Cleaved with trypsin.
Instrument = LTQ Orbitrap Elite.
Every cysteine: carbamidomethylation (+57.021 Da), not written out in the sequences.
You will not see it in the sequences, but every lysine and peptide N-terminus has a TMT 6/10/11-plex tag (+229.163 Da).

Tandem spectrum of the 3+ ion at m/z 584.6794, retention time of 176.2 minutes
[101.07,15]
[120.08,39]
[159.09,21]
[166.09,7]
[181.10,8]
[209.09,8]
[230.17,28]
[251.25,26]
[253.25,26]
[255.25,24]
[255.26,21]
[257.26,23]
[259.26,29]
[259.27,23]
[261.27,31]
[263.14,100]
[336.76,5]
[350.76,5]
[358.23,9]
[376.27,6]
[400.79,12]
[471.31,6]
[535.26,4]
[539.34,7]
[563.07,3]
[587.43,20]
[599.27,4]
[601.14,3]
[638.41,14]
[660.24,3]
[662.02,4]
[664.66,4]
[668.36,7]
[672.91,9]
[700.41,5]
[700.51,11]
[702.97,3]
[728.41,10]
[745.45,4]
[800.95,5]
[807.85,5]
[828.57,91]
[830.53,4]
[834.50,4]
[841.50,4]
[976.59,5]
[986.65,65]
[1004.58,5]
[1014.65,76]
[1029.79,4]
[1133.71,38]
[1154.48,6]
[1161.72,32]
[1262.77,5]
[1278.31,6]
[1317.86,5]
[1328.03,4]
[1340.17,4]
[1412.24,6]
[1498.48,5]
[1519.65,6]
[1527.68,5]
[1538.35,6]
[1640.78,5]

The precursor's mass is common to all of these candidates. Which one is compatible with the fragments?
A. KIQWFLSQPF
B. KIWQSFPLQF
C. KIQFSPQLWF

Result: A, KIQWFLSQPF.

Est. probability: 0.99
Peak annotations: {"101.07": "Q immonium", "120.08": "F immonium", "159.09": "W immonium", "166.09": "y1+", "230.17": "intact tag", "263.14": "y2+", "350.76": "b2++", "587.43": "b1+", "672.91": "b7-NH3++", "700.51": "b2+", "745.45": "b8++", "828.57": "b3+", "986.65": "a4+", "1014.65": "b4+", "1161.72": "b5+"}